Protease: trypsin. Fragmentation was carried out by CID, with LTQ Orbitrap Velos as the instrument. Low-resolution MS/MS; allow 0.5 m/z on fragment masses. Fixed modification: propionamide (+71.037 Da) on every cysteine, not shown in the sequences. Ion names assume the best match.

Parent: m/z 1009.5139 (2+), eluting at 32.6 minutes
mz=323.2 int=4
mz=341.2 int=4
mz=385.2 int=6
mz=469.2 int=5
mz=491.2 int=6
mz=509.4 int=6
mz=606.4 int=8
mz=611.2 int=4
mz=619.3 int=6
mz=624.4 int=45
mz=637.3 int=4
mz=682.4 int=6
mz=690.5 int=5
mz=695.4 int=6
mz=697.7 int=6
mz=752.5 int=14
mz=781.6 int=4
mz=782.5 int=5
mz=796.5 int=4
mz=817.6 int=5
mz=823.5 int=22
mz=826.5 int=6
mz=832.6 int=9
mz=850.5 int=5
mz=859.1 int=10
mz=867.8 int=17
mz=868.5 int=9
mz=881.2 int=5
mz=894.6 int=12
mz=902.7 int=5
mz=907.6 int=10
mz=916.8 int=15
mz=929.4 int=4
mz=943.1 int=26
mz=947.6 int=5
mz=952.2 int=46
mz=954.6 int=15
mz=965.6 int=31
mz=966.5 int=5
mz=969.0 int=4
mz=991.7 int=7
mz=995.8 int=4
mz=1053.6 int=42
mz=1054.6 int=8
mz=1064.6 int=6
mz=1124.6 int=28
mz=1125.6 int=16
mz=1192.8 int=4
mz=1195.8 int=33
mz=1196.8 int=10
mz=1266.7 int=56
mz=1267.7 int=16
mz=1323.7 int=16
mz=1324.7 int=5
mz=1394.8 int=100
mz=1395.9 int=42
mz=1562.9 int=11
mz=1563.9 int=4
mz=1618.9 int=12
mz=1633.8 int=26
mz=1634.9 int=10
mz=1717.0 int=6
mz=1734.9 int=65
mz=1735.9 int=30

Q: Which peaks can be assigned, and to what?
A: 385.2 is y4; 624.4 is y7; 695.4 is y8; 752.5 is y9; 823.5 is y10; 894.6 is y11; 965.6 is y12; 1064.6 is y13; 1192.8 is y15; 1618.9 is y19; 826.5 is b8; 954.6 is b10; 1053.6 is b11; 1124.6 is b12; 1195.8 is b13; 1266.7 is b14; 1323.7 is b15; 1394.8 is b16; 1562.9 is b18; 1633.8 is b19; 817.6 is b19 2+; 1734.9 is b20; 916.8 is b21 2+; 952.2 is b22 2+; 509.4 is y6-H2O; 606.4 is y7-H2O; 947.6 is y12-H2O; 1717.0 is b20-H2O; 859.1 is b20-H2O 2+; 907.6 is b21-H2O 2+; 943.1 is b22-H2O 2+; 469.2 is a5; 966.5 is y12 iso1; 1054.6 is b11 iso1; 1125.6 is b12 iso1; 1196.8 is b13 iso1; 1267.7 is b14 iso1; 1324.7 is b15 iso1; 1395.9 is b16 iso1; 1563.9 is b18 iso1; 1634.9 is b19 iso1; 1735.9 is b20 iso1

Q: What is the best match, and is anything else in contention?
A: AAEKPAEEGAVAAAGAPAATPAP
ID confidence: 99%

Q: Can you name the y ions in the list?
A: y4, y7, y8, y9, y10, y11, y12, y13, y15 and y19.

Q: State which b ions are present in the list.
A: b8, b10, b11, b12, b13, b14, b15, b16, b18, b19, b20, b21 and b22.

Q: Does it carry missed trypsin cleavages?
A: Zero missed sites.

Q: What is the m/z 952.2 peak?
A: Peak m/z 952.2 -> b22 2+: the first 22 residues (AAEKPAEEGAVAAAGAPAATPA), charge 2+.